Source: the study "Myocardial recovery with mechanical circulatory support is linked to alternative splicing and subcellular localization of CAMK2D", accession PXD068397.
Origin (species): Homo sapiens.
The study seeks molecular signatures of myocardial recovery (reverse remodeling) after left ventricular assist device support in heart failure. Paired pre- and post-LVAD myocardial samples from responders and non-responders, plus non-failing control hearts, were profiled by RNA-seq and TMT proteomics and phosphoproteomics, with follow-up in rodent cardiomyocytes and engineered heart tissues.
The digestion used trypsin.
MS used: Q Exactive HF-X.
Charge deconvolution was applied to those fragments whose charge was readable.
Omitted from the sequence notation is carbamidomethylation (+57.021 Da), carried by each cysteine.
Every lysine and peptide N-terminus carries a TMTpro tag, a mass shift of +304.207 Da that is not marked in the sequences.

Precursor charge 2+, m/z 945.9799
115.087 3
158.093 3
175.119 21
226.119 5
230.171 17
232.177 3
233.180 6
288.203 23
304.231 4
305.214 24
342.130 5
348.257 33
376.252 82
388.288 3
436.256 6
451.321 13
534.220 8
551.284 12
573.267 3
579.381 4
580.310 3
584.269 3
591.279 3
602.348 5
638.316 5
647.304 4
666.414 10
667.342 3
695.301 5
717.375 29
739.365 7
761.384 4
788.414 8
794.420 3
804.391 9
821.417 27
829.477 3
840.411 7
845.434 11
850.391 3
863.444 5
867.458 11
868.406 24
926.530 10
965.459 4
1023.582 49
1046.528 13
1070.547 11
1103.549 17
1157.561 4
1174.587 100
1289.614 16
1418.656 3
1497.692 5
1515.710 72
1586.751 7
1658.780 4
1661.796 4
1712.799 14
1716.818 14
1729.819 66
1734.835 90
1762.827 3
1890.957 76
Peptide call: APEDAGPQPGSYEIR
Confidence: 0.99
Not ruled out: n/a
Mods: only the fixed ones
Formula: C76[13C]7H128N20[15N]2O28
Calculated monoisotopic mass: 1889.9444 Da
Precursor error: +0.4 ppm
Bonds covered: 11 of 14
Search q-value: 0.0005
Protein: Heme-binding protein 2 (HEBP2, Q9Y5Z4)
Location: 27-41
Neutral mass: 1889.945 Da
Order taken from the database: P7-Q8, P9-G10, Y12-E13
Ion assignments: 158.09 [y1-NH3], 175.12 [y1], 226.12 [int(PQ)], 288.20 [y2], 305.21 [intact tag], 342.13 [int(PED)], 348.26 [a1], 376.25 [b1], 534.22 [int(PGSYE)], 580.31 [y4], 602.35 [b3], 647.30 [int(PGSYEI)], 667.34 [y5], 717.38 [b4], 788.41 [b5], 804.39 [y7-NH3], 821.42 [y7], 845.43 [b6], 1046.53 [y9], 1070.55 [b8], 1103.55 [y10], 1157.56 [y11-NH3], 1174.59 [y11], 1289.61 [y12], 1418.66 [y13], 1497.69 [y14-H2O], 1515.71 [y14], 1890.96 [precursor]